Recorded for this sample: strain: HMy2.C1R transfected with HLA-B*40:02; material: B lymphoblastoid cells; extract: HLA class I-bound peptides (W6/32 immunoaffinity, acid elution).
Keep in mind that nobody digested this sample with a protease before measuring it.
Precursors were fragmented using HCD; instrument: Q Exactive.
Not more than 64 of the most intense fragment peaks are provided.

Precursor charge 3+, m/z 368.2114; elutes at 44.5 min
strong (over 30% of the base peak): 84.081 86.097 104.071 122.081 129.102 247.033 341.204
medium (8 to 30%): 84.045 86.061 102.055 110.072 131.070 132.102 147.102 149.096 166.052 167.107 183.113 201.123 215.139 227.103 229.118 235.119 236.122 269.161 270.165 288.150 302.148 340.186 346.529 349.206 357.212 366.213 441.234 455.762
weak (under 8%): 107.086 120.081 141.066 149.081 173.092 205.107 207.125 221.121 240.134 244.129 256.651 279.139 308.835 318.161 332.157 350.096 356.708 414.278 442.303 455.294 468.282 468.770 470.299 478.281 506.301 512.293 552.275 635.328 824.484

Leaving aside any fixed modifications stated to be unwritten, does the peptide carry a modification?
Yes; oxidation on M9.

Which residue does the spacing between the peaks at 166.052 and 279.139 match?
The spacing comes out at 113.087. That corresponds to leucine or isoleucine (L/I), residue mass 113.084.

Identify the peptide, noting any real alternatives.
KDILKPEIM[Oxidation], firm

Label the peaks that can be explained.
166.052 y1 | 279.139 y2 | 244.129 b2 | 357.212 b3 | 470.299 b4 | 824.484 b7 | 215.139 y2-CH4SO | 441.234 y4-CH4SO | 227.103 b2-NH3 | 340.186 b3-NH3 | 442.303 a4 | 84.045 immonium E-H2O | 84.081 immonium K-NH3 | 86.097 immonium L/I | 102.055 immonium E

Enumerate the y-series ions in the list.
y1 and y2.

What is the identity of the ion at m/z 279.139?
The peak at m/z 279.139 comes from y2, that is, the last 2 residues (IM), charge 1+.

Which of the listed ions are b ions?
b2, b3, b4 and b7.